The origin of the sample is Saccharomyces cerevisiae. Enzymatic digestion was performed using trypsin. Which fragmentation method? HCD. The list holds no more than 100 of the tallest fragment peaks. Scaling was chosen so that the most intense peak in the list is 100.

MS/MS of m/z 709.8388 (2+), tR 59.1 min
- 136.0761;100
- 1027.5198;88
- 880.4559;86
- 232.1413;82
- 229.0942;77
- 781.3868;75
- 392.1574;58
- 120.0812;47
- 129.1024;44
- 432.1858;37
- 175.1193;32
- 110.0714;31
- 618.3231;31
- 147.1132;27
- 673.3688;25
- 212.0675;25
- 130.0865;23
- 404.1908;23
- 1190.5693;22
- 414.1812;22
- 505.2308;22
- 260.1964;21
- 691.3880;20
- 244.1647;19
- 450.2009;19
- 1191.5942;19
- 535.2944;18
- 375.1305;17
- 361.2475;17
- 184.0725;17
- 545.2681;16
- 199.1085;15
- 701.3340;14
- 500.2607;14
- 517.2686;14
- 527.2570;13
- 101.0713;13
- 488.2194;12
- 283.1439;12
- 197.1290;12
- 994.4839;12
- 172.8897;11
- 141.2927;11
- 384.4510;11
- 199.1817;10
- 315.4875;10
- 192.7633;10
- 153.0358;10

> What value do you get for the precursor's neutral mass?
1417.663 Da; that is (m/z − 1.00728) times 2.

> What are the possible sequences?
NNYFVYLTGDGR
Probability: 0.99

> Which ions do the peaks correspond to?
ion	m/z
Y immonium	136.0761
y9	1027.5198
y8	880.4559
y2	232.1413
b2	229.0942
y7	781.3868
b3	392.1574
F immonium	120.0812
y1	175.1193
y6	618.3231
b2-NH3	212.0675
y4	404.1908
b3-NH3	375.1305
prec-NH3²⁺	701.3340

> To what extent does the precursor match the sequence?
Error in ppm: +0.3 (calculated m/z 709.8386).